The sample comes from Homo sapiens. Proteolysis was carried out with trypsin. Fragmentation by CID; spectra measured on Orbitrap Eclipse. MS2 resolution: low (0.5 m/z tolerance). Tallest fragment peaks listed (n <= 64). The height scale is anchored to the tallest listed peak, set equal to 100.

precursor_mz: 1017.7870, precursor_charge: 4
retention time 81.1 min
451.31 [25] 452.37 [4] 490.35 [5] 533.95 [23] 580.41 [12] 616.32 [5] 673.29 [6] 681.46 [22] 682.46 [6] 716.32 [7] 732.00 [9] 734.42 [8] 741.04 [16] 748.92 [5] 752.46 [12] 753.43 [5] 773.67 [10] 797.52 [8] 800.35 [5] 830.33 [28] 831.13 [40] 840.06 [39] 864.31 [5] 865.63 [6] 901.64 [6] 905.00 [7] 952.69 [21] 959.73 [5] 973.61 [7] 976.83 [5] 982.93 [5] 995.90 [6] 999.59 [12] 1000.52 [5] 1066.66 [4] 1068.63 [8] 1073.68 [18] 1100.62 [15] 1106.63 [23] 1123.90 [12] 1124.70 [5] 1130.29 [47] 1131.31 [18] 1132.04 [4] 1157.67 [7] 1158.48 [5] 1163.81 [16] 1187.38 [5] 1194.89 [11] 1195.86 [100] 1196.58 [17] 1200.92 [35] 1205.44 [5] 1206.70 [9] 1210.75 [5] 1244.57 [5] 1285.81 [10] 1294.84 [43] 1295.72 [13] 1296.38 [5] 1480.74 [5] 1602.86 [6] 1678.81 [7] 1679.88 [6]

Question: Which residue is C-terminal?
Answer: The residue is lysine (K).

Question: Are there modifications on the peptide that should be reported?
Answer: Yes. What should be reported: a TMTpro tag on the N-terminus, a TMTpro tag on K1 and a TMTpro tag on K28.

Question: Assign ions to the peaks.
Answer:
451.31 → y(1)
452.37 → y(1) isotope
490.35 → b(3)^2+
533.95 → b(4)^2+
580.41 → y(2)
681.46 → y(3)
682.46 → y(3) isotope
734.42 → y(4)-H2O
741.04 → y(10)^2+
752.46 → y(4)
753.43 → y(4) isotope
773.67 → b(9)^2+
840.06 → y(12)^2+
865.63 → y(5)
952.69 → b(12)^2+
1066.66 → b(4)
1073.68 → b(14)^2+
1106.63 → y(7)-NH3
1163.81 → b(5)
1195.86 → b(16)^2+
1196.58 → y(18)-NH3^2+ or y(18)-H2O^2+
1285.81 → b(18)-H2O^2+
1294.84 → b(18)^2+
1480.74 → y(10)
1678.81 → y(12)
1679.88 → y(12) isotope

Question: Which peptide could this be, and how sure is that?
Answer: [TMTpro]-K[TMTpro]LESPPPSTNPFLEDEPTPEMEELATEK[TMTpro]
Probability: 0.99

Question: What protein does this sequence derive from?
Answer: Vacuolar protein sorting-associated protein 53 homolog (VPS53, Q5VIR6), residues 374 to 401.